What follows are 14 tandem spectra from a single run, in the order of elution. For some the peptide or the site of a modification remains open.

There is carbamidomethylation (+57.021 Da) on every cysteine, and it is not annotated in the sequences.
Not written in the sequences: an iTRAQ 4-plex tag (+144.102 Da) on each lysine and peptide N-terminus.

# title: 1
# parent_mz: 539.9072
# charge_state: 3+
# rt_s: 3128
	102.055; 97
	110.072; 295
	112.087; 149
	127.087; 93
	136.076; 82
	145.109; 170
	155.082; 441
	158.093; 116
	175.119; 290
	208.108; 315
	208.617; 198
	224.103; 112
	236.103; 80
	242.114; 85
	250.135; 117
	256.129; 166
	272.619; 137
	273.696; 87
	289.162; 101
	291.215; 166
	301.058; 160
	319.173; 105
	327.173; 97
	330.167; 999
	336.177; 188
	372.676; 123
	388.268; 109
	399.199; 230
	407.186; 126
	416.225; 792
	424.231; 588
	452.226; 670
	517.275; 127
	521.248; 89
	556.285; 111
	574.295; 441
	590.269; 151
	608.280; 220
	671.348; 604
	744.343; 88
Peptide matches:
- SGYSS(ph)PGSPGTPGSR (confidence 0.70)
- SGYS(ph)SPGSPGTPGSR (confidence 0.20)
- SGYSSPGS(ph)PGTPGSR (confidence 0.05)
Measured neutral mass: 1616.700 Da
Fragment assignments, assuming the first:
mz,ion
112.087,immonium R-17
127.087,int PG-28
136.076,immonium Y
145.109,whole tag
155.082,int PG
158.093,y1-17
175.119,y1
208.617,y4^2
224.103,int PGS-18
242.114,int PGS
250.135,y5-18^2
256.129,int PGT
289.162,b2
319.173,y3
327.173,y7-18^2
336.177,y7^2
399.199,y4-17
416.225,y4
424.231,a3
452.226,b3
517.275,y5
521.248,b4-18
556.285,y6-18
574.295,y6
608.280,b5-98
671.348,y7

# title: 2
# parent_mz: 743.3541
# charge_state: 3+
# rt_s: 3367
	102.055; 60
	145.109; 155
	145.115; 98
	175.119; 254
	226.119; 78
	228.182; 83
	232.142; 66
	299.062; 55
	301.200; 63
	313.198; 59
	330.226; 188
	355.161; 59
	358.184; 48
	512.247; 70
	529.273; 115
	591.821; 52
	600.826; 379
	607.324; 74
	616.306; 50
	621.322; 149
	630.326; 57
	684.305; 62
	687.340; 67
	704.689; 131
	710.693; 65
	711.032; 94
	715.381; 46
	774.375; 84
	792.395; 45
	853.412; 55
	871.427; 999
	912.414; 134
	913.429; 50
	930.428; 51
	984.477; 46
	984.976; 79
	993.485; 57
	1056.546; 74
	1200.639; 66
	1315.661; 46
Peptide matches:
- SGS(ph)SQELDGKPSASPQER (confidence 0.75)
- SGSS(ph)QELDGKPSASPQER (confidence 0.20)
- S(ph)GSSQELDGKPSASPQER (confidence 0.05)
Measured neutral mass: 2227.040 Da
Fragment assignments, assuming the first:
mz,ion
102.055,immonium E
145.109,whole tag
175.119,y1
226.119,int PQ
232.142,b1
330.226,int GK
355.161,int PQE
358.184,b3-98
512.247,y4-17
529.273,y4
591.821,y10-18^2
600.826,y10^2
616.306,y5
630.326,b10-98^2
687.340,y6
710.693,p-98^3
711.032,p-98^3 iso1
774.375,y7
853.412,y8-18
871.427,y8
930.428,b8-98
1200.639,y10
1315.661,y11

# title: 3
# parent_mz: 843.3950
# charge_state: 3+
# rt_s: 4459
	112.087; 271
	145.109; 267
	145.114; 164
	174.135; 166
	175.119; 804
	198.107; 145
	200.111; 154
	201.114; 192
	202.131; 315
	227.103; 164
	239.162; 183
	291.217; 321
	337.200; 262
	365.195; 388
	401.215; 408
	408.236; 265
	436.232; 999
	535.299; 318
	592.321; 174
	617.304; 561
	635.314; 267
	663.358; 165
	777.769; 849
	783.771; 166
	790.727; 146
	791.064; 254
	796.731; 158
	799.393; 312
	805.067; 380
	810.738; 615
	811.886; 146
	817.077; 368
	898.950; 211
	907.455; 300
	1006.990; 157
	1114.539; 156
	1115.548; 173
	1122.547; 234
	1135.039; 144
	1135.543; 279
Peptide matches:
- GYAVGAQPRPSANREDFS(ph)PER (confidence 0.90)
Precursor error: -3.8 ppm | Cleavages seen: 9 of 20 | Measured neutral mass: 2527.163 Da
Fragment assignments:
mz,ion
112.087,immonium R-17
145.109,whole tag
174.135,a1
175.119,y1
202.131,b1
227.103,int PE
337.200,a2
365.195,b2
401.215,y3
408.236,a3
436.232,b3
535.299,b4
592.321,b5
617.304,y5-98
663.358,b6
810.738,p-98^3
898.950,b16-17^2
907.455,b16^2

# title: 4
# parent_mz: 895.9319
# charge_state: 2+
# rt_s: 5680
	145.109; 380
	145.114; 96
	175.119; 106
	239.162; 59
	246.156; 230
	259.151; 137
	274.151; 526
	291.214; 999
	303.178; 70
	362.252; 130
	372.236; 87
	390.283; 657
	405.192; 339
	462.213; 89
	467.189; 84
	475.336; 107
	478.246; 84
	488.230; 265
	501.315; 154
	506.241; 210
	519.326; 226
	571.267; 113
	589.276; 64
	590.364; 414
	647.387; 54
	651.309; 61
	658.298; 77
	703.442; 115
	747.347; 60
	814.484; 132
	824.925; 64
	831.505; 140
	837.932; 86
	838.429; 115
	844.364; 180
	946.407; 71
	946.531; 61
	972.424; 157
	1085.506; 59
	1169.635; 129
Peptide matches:
- EMTT(ph)SADQIAEVK (confidence 0.50)
- EMTTS(ph)ADQIAEVK (confidence 0.45)
Measured neutral mass: 1789.849 Da
Fragment assignments, assuming the first:
mz,ion
145.109,whole tag
246.156,a1
274.151,b1
291.214,y1
390.283,y2
405.192,b2
478.246,a3
488.230,b3-18
501.315,y3-18
506.241,b3
519.326,y3
589.276,b4-98
590.364,y4
703.442,y5
747.347,b6-98
814.484,y6-17
831.505,y6
946.531,y7

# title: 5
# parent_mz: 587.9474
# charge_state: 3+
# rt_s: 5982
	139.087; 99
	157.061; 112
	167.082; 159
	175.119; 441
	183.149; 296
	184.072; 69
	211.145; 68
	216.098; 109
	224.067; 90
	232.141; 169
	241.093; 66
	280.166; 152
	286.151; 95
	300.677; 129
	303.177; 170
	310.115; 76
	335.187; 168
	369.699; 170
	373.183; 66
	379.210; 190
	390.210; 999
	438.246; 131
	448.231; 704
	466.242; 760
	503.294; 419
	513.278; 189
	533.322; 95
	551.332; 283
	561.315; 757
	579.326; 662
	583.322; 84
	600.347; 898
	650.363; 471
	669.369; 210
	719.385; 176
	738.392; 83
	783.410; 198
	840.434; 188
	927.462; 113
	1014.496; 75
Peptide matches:
- SFSLASSGNS(ph)PISQR (confidence 0.99)
Precursor error: -0.7 ppm | Cleavages seen: 10 of 14 | Measured neutral mass: 1760.820 Da
Fragment assignments:
mz,ion
175.119,y1
183.149,int PI-28
211.145,int PI
216.098,int SQ
232.141,b1
286.151,y2-17
300.677,y5^2
303.177,y2
335.187,y6-98^2
373.183,y3-17
379.210,b2
390.210,y3
438.246,a3
448.231,b3-18
466.242,b3
503.294,y4
551.332,a4
561.315,b4-18
579.326,b4
583.322,y5-17
600.347,y5
650.363,b5
669.369,y6-98
719.385,b6-18
783.410,y7-98
840.434,y8-98
927.462,y9-98
1014.496,y10-98

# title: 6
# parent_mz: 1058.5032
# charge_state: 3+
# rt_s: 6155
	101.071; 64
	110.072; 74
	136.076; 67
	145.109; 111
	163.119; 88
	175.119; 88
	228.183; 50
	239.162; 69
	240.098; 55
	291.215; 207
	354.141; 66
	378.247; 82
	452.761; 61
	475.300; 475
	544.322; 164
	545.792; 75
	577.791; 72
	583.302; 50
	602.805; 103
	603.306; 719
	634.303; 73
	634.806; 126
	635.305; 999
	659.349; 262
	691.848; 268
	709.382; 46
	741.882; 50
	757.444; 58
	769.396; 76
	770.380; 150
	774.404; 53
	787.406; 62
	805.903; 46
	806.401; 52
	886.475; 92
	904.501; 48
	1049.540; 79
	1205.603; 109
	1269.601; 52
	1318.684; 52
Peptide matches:
- M(ox)QKEFGEDLVEQNSSYVQDS(ph)PSK (confidence 0.90)
Precursor error: +7.6 ppm | Cleavages seen: 7 of 22 | Measured neutral mass: 3172.488 Da
Fragment assignments:
mz,ion
101.071,immonium Q
136.076,immonium Y
145.109,whole tag
291.215,y1
378.247,y2
475.300,y3
544.322,y4-98
577.791,b7^2
635.305,b8^2
659.349,y5-98
691.848,b9^2
757.444,b4-64
787.406,y6-98
805.903,b11^2
806.401,b11^2 iso1
886.475,y7-98
1049.540,y8-98
1205.603,b8-64
1269.601,b8
1318.684,b9-64

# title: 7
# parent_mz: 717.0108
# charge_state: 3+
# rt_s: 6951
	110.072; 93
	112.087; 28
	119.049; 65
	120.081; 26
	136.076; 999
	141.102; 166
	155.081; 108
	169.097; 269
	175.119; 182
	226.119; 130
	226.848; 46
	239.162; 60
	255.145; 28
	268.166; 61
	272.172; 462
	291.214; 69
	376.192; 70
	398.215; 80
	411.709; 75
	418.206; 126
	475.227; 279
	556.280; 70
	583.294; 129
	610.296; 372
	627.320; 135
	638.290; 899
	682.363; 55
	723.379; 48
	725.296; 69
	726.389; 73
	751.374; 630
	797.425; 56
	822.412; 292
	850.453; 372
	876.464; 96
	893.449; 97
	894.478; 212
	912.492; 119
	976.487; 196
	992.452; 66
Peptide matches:
- GSEGYLAATYPAVGQTS(ph)PR (confidence 0.90)
- GSEGYLAATYPAVGQT(ph)SPR (confidence 0.05)
Precursor error: +4.4 ppm | Cleavages seen: 10 of 18 | Measured neutral mass: 2148.011 Da
Fragment assignments, assuming the first:
mz,ion
112.087,immonium R-17
136.076,immonium Y
141.102,int PA-28
169.097,int PA
175.119,y1
255.145,y2-17
268.166,int PAV
272.172,y2
418.206,b3
475.227,b4
610.296,a5
627.320,y6-98
638.290,b5
723.379,a6
725.296,y6
726.389,y7-98
751.374,b6
797.425,y8-98
822.412,b7
893.449,b8
894.478,y9-98
976.487,b9-18
992.452,y9

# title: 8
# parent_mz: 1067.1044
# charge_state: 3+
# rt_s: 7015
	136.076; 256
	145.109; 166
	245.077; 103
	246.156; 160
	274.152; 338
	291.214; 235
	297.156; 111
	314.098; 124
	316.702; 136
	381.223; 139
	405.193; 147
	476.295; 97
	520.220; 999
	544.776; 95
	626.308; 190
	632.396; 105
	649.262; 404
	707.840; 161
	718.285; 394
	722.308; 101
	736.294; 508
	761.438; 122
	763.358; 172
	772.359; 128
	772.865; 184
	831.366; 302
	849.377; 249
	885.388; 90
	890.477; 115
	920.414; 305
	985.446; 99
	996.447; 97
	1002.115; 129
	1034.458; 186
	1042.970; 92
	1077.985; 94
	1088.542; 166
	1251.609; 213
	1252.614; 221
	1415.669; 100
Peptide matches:
- EMDESLANLS(ph)EDEYYS(ph)EEERNAK (confidence 0.99)
Precursor error: +1.4 ppm | Cleavages seen: 13 of 22 | Measured neutral mass: 3198.291 Da
Fragment assignments:
mz,ion
136.076,immonium Y
145.109,whole tag
245.077,int DE
246.156,a1
274.152,b1
291.214,y1
316.702,y4^2
381.223,y5^2
405.193,b2
476.295,y3
520.220,b3
544.776,y8-98^2
626.308,y9-98^2
632.396,y4
649.262,b4
707.840,y10-98^2
718.285,b5-18
736.294,b5
761.438,y5
772.359,y11-98^2
772.865,y11-98^2 iso1
831.366,b6-18
849.377,b6
890.477,y6
920.414,b7
1034.458,b8
1088.542,y8-98
1251.609,y9-98
1252.614,y9-98 iso1

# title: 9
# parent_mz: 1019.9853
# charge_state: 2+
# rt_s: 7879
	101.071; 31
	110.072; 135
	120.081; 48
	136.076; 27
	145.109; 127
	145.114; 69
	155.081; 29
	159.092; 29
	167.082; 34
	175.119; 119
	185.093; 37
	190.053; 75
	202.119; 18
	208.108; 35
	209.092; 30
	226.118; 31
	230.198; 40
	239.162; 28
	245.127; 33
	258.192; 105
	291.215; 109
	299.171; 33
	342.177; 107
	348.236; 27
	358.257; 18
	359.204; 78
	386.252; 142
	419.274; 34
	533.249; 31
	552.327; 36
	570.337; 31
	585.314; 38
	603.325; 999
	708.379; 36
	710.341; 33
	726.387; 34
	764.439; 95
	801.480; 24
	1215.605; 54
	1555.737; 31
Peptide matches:
- LQPSSS(ph)PETGLDPFPSR (confidence 0.70)
- LQPSS(ph)SPETGLDPFPSR (confidence 0.20)
Measured neutral mass: 2037.956 Da
Fragment assignments, assuming the first:
mz,ion
101.071,immonium Q
120.081,immonium F
145.109,whole tag
167.082,int PS-18
175.119,y1
185.093,int PS
226.118,int QP
230.198,a1
245.127,y2-17
258.192,b1
342.177,y3-17
358.257,a2
359.204,y3
386.252,b2
552.327,b4-18
570.337,b4
585.314,y5-18
603.325,y5
726.387,b6-98
1215.605,y11
1555.737,y15-98

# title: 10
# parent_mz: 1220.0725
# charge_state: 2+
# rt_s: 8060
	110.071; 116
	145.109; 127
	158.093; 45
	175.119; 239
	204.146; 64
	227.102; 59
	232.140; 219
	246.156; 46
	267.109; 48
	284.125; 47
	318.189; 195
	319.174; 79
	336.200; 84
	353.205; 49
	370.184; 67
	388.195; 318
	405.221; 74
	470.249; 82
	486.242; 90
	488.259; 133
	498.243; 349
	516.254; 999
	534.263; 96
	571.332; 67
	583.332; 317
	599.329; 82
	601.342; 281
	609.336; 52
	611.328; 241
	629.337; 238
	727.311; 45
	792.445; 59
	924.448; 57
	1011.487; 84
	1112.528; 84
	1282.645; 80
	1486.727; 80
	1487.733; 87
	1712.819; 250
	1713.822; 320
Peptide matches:
- SSS(ph)QIPEGFGLTSGGSNYSLAR (confidence 0.98)
Precursor error: +2.8 ppm | Cleavages seen: 11 of 21 | Measured neutral mass: 2438.130 Da
Fragment assignments:
mz,ion
145.109,whole tag
158.093,y1-17
175.119,y1
204.146,a1
227.102,int PE
232.140,b1
246.156,y2
284.125,int PEG
319.174,b2
388.195,b3-98
516.254,b4-98
609.336,y5
629.337,b5-98
727.311,b5
924.448,y9
1011.487,y10
1112.528,y11
1282.645,y13
1486.727,y15
1487.733,y15 iso1
1712.819,y17
1713.822,y17 iso1

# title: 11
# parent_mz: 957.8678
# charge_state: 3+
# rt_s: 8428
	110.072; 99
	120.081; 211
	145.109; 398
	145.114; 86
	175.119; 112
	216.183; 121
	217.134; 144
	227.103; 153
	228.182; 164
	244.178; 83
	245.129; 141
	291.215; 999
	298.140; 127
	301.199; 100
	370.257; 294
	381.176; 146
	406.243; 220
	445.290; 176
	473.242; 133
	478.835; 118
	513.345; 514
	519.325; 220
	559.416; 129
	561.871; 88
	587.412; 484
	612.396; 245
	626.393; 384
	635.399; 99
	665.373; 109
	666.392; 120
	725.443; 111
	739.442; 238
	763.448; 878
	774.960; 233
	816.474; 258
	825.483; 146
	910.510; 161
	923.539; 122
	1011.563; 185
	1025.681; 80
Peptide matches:
- VAKPKS(ph)PEPEATLTFPFLDK (confidence 0.99)
Precursor error: +4.7 ppm | Cleavages seen: 10 of 19 | Measured neutral mass: 2870.582 Da
Fragment assignments:
mz,ion
120.081,immonium F
145.109,whole tag
216.183,a1
217.134,int FP-28
227.103,int PE
244.178,b1
245.129,int FP
291.215,y1
298.140,int PEA
370.257,int KP
406.243,y2
473.242,int PFLD
478.835,b5^2
513.345,b6-98^2
519.325,y3
559.416,a3
561.871,b7-98^2
587.412,b3
626.393,b8-98^2
666.392,y4
739.442,b10-98^2
763.448,y5
774.960,b11-98^2
825.483,b12-98^2
910.510,y6
1011.563,y7
1025.681,b6-98

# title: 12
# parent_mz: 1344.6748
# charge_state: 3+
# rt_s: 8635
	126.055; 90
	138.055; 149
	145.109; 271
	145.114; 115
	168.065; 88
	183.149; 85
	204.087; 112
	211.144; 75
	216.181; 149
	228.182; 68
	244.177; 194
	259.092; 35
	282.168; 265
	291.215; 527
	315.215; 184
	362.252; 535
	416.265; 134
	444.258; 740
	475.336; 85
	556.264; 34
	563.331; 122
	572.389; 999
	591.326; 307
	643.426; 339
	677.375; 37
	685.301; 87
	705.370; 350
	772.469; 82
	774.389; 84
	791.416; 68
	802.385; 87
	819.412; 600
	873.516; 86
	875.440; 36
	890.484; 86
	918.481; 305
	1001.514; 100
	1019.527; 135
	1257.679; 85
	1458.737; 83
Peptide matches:
- VAEFNNVTPLSEEEVTSVKDMS(ph)PSAETEAPLAK (confidence 0.55)
- VAEFNNVTPLS(ph)EEEVTSVKDMSPSAETEAPLAK (confidence 0.15)
- VAEFNNVTPLSEEEVTS(ph)VKDMSPSAETEAPLAK (confidence 0.10)
- VAEFNNVTPLSEEEVT(ph)SVKDMSPSAETEAPLAK (confidence 0.05)
Measured neutral mass: 4031.003 Da
Fragment assignments, assuming the first:
mz,ion
145.109,whole tag
183.149,int PL-28
211.144,int PL
216.181,a1
244.177,b1
259.092,int EE
291.215,y1
315.215,b2
362.252,y2
416.265,a3
444.258,b3
475.336,y3
556.264,int PLSEE
563.331,a4
572.389,y4
591.326,b4
643.426,y5
677.375,a5
685.301,int PLSEEE
705.370,b5
772.469,y6
791.416,a6
802.385,b6-17
819.412,b6
873.516,y7
890.484,a7
918.481,b7
1001.514,b8-18
1019.527,b8
1257.679,y11

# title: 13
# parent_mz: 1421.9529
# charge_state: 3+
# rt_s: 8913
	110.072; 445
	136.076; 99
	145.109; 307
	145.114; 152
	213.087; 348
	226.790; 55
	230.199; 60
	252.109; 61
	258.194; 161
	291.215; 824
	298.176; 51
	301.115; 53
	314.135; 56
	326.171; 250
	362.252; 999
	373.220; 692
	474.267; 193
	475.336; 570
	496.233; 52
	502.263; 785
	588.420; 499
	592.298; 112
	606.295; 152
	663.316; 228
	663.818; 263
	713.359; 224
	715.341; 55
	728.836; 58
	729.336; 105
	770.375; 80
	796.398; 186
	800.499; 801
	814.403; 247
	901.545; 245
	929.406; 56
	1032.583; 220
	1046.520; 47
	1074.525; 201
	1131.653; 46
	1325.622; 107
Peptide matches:
- IDEPNTPYHNMIGDDEDAYSDS(ph)EGNEVMTPDILAK (confidence 0.40)
- IDEPNTPYHNMIGDDEDAYS(ph)DSEGNEVMTPDILAK (confidence 0.40)
- IDEPNTPYHNMIGDDEDAY(ph)SDSEGNEVMTPDILAK (confidence 0.15)
Measured neutral mass: 4262.837 Da
Fragment assignments, assuming the first:
mz,ion
110.072,immonium H
136.076,immonium Y
145.109,whole tag
213.087,int PD
230.199,a1
252.109,int HN
258.194,b1
291.215,y1
301.115,int EGN
314.135,int TPD
326.171,int PDI
362.252,y2
373.220,b2
474.267,a3
475.336,y3
496.233,int HNMI
502.263,b3
588.420,y4
606.295,b9^2
663.316,b10^2
663.818,b10^2 iso1
713.359,b5
728.836,b11^2
796.398,b6-18
800.499,y6
814.403,b6
901.545,y7
1032.583,y8
1074.525,b8
1131.653,y9
1325.622,b10

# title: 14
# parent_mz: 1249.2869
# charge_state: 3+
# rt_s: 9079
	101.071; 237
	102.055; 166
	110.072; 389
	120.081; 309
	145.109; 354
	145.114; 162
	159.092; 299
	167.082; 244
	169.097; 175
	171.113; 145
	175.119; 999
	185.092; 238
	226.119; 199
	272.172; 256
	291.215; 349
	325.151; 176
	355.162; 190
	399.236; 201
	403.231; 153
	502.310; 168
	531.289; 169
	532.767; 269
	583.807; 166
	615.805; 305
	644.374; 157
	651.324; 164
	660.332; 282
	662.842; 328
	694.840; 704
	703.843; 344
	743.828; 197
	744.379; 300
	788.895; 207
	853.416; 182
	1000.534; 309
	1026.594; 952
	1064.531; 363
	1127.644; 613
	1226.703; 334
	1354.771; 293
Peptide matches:
- M(ox)KGSASES(ph)PSASVAEATTTDVQVTPTALLQLDR (confidence 0.55)
- M(ox)KGSAS(ph)ESPSASVAEATTTDVQVTPTALLQLDR (confidence 0.15)
- M(ox)KGS(ph)ASESPSASVAEATTTDVQVTPTALLQLDR (confidence 0.15)
Measured neutral mass: 3744.839 Da
Fragment assignments, assuming the first:
mz,ion
101.071,immonium Q
102.055,immonium E
145.109,whole tag
167.082,int PS-18
171.113,int VA
175.119,y1
185.092,int PS
403.231,y3
531.289,y4
532.767,b8-98^2
644.374,y5
660.332,b11-98^2
703.843,b12-98^2
743.828,b12-18^2
788.895,b14-98^2
853.416,b15-98^2
1026.594,y9
1064.531,b8-98
1127.644,y10
1226.703,y11
1354.771,y12

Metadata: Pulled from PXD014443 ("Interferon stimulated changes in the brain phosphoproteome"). The sample is from Mus musculus. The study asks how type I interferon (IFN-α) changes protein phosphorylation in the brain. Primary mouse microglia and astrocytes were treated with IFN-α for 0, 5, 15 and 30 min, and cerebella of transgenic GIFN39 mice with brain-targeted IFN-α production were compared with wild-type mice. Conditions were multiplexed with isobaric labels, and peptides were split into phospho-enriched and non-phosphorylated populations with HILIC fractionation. Experimental condition: material: primary astrocytes; extract: singly phosphorylated peptides; fraction: 2. The protease here was trypsin. Which instrument? Q Exactive.